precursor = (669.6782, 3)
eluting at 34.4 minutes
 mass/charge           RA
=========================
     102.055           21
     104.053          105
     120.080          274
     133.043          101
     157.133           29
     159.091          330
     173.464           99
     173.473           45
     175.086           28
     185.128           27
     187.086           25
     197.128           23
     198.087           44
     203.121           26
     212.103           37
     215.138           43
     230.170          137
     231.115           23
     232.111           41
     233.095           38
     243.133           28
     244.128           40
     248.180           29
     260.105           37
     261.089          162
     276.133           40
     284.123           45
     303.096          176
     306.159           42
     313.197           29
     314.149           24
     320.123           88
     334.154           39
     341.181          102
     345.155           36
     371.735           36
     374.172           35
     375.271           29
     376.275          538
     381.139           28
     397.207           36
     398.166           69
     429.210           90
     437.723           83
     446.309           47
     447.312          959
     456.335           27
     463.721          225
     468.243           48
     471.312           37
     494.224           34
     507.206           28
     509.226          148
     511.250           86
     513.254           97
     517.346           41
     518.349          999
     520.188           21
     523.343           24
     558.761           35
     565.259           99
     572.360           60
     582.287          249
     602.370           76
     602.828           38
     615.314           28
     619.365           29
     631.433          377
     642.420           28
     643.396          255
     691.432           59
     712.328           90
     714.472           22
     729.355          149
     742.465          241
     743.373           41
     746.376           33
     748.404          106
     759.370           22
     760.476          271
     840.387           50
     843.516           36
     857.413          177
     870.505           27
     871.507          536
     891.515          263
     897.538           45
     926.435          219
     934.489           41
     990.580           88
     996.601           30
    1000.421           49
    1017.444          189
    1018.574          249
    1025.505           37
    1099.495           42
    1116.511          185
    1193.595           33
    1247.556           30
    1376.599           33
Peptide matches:
* NPGELAFQC(cam)VMELAAK(tmt) | almost certain, 99%
Chemical formula: C85[13C]4H144N21[15N]O26S2
Precursor error: -2.0 ppm
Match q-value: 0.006
Protein match: Hsp90 chaperone protein kinase-targeting subunit (CTHT_0026190, G0S6B8)
Residues: 84-99
Protein's organism: Chaetomium thermophilum
Neutral mass: 2006.013 Da
Order not shown by the fragments: N1-P2, G3-E4
What each peak is: 102.06 (immonium E); 104.05 (immonium M); 120.08 (immonium F); 133.04 (immonium C(cam)); 157.13 (internal-LA-28); 185.13 (internal-LA); 203.12 (internal-VM-28); 212.10 (b2); 215.14 (internal-EL-28); 230.17 (intact tag); 231.12 (internal-VM); 232.11 (internal-C(cam)V-28); 233.10 (internal-ME-28); 243.13 (internal-EL); 260.11 (internal-C(cam)V); 261.09 (internal-ME); 276.13 (internal-FQ); 284.12 (internal-PGE); 371.74 (y5-18(2+)); 374.17 (internal-MEL); 376.28 (y1); 381.14 (b4-17); 397.21 (internal-PGEL); 398.17 (b4); 447.31 (y2); 468.24 (internal-PGELA); 494.22 (b5-17); 511.25 (b5); 518.35 (y3); 520.19 (internal-C(cam)VME); 565.26 (b6-17); 582.29 (b6); 615.31 (internal-PGELAF); 631.43 (y4); 712.33 (b7-17); 729.36 (b7); 742.47 (y5-18); 760.48 (y5); 840.39 (b8-17); 857.41 (b8); 891.52 (y6); 990.58 (y7); 1000.42 (b9-17); 1017.44 (b9); 1099.50 (b10-17); 1116.51 (b10); 1247.56 (b11); 1376.60 (b12)

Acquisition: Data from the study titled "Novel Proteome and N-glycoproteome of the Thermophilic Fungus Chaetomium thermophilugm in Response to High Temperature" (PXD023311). Species of origin: Thermochaetoides thermophila. The sample: strain: CGMCC 3.17990; material: mycelium; medium: CCM medium; time: 3 days growth; temperature: 30, 50 and 55 °C mixed in one TMT set; fraction: 6. The proteins underwent trypsin digestion. Tandem mass spectra were obtained on Q Exactive Plus by means of HCD fragmentation.